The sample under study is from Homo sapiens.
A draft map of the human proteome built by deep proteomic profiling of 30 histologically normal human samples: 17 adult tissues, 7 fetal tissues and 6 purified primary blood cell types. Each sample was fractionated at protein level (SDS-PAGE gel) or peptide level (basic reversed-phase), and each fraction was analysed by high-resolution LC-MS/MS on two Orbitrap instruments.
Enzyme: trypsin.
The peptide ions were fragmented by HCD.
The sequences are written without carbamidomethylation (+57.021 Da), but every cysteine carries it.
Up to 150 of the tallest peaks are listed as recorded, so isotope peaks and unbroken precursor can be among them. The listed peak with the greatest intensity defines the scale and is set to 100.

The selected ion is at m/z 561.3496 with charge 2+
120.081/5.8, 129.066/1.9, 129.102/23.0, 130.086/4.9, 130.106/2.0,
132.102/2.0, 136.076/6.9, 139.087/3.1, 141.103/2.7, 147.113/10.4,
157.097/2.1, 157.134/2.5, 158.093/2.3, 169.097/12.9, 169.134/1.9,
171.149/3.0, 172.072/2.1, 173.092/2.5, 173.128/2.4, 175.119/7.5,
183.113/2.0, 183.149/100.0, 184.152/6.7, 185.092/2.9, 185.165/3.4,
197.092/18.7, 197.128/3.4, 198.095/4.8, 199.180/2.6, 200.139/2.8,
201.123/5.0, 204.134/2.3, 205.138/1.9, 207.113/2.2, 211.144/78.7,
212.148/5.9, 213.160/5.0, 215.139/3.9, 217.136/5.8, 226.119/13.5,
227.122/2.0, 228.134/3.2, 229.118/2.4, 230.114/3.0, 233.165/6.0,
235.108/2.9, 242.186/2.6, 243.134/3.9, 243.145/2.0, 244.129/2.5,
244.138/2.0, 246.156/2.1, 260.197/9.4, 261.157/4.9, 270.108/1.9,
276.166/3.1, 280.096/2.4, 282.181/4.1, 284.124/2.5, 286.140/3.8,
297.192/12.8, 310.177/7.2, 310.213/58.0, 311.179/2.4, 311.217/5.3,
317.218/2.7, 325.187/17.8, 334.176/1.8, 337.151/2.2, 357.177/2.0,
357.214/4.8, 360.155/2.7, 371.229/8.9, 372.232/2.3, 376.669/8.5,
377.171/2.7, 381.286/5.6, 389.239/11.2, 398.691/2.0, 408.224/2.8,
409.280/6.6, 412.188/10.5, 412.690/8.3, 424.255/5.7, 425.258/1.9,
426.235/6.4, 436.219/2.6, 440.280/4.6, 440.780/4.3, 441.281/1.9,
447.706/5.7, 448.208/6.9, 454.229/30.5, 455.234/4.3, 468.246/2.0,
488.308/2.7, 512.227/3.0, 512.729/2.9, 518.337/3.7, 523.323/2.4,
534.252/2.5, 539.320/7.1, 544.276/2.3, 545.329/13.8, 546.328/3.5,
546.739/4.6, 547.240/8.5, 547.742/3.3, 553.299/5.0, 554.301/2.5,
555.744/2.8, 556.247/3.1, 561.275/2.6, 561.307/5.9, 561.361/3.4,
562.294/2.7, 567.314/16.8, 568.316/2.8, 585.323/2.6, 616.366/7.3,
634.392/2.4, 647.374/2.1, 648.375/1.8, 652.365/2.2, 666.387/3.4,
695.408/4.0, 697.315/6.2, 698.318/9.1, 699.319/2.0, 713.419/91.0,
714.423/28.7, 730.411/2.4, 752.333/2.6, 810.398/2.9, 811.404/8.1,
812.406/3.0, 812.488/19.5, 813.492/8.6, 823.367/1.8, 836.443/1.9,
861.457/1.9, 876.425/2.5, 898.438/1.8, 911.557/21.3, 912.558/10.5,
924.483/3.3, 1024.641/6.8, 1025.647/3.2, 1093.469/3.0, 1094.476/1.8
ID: PIVVPAGVELK (confidence 99%)
Formula: C53H92N12O14
Precursor mass error: -0.8 ppm
From protein: NAD kinase (NADK, O95544)
Location: 357-367
Residues the ladder does not order: none
Interpreted peaks:
- 147.113: y1
- 260.197: y2
- 389.239: y3
- 488.308: y4
- 545.329: y5
- 616.366: y6
- 713.419: y7
- 357.214: y7 2+
- 812.488: y8
- 911.557: y9
- 1024.641: y10
- 211.144: b2
- 310.213: b3
- 409.280: b4
- 634.392: b7
- 129.102: y1-H2O
- 130.086: y1-NH3
- 242.186: y2-H2O
- 371.229: y3-H2O
- 695.408: y7-H2O
- 183.149: a2
- 381.286: a4
- 129.066: int AG
- 141.103: int PA-CO
- 157.097: int GV
- 169.097: int PA
- 169.134: int VP-CO
- 185.165: int IV-CO
- 197.128: int VP
- 201.123: int VE-CO
- 213.160: int IV
- 215.139: int EL-CO
- 226.119: int PAG
- 228.134: int AGV
- 229.118: int VE
- 243.134: int EL
- 286.140: int GVE
- 325.187: int VPAG
- 357.177: int AGVE
- 454.229: int PAGVE
- 567.314: int PAGVEL
- 130.106: y1-H2O 13C
- 184.152: a2 13C
- 212.148: b2 13C
- 227.122: int PAG 13C
- 311.217: b3 13C
- 372.232: y3-H2O 13C
- 455.234: int PAGVE 13C
- 546.328: y5 13C
- 568.316: int PAGVEL 13C
- 714.423: y7 13C
- 813.492: y8 13C
- 912.558: y9 13C
- 1025.647: y10 13C